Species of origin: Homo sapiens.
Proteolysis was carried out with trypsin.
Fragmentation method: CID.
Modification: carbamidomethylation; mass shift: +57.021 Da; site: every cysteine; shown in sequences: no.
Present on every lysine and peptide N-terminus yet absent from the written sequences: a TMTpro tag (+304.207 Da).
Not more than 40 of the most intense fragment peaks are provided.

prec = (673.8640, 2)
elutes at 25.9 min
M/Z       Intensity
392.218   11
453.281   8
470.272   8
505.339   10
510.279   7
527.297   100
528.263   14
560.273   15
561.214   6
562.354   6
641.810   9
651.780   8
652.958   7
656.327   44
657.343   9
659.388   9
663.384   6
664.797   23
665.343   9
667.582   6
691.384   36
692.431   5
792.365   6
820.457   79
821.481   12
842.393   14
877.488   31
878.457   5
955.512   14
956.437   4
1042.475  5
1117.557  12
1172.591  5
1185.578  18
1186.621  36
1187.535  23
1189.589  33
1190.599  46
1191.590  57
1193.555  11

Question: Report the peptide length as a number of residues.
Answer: 10 residues long.

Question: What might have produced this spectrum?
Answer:
1. SLGEEGPPTR - very strong

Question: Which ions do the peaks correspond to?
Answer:
- 470.27: y4
- 505.34: b2
- 510.28: y5-NH3
- 527.30: y5
- 562.35: b3
- 656.33: y6
- 665.34: prec-NH3^2+
- 691.38: b4
- 820.46: b5
- 842.39: y8
- 877.49: b6
- 955.51: y9
- 1172.59: b9